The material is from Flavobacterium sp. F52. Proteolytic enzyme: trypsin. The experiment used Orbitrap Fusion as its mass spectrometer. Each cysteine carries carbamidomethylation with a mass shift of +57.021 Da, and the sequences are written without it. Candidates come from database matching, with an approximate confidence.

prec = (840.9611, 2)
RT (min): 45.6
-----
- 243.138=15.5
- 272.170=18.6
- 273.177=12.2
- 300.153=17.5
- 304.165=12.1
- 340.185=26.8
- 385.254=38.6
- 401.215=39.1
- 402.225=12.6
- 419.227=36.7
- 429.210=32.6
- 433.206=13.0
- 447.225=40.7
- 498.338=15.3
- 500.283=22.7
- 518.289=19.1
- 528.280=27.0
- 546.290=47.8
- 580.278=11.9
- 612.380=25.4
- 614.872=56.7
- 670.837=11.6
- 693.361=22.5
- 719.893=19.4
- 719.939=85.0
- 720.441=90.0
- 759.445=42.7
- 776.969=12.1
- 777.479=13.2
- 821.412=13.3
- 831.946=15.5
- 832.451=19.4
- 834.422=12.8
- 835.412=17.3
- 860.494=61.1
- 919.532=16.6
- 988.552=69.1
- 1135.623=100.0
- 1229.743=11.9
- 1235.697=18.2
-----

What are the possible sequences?
EIGFVFQTFNLLPR 90%

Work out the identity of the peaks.
1135.623: y9; 988.552: y8; 860.494: y7; 546.290: b5; 759.445: y6; 447.225: b4; 385.254: y3; 419.227: a4; 429.210: b4-H2O; 528.280: b5-H2O; 612.380: y5; 693.361: b6; 719.893: y12 2+; 832.451: p-NH3 2+; 272.170: y2; 300.153: b3; 831.946: p-H2O 2+; 498.338: y4; 821.412: b7; 304.165: internal GFV